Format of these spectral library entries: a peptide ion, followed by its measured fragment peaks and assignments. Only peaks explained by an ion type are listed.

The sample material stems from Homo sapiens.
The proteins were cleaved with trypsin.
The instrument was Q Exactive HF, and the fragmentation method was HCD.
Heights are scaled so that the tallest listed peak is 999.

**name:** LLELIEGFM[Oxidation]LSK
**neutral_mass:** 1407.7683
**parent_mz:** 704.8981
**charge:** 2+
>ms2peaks
[102.056:257] (immonium E)
[120.081:999] (immonium F)
[129.103:361] (y1-H2O)
[130.087:135] (y1-NH3)
[147.113:339] (y1)
[199.182:693] (a2)
[227.176:558] (b2)
[234.145:78] (y2)
[300.156:62] (int IEG)
[347.233:64] (y3)
[356.220:341] (b3)
[469.303:171] (b4)
[634.354:91] (y6-CH4SO)
[698.357:140] (y6)
[711.431:62] (b6)
[763.396:97] (y7-CH4SO)
[827.395:264] (y7)
[876.491:105] (y8-CH4SO)
[940.488:236] (y8)
[1053.563:165] (y9)
[1118.617:96] (y10-CH4SO)
[1182.606:98] (y10)
Match probability: 99%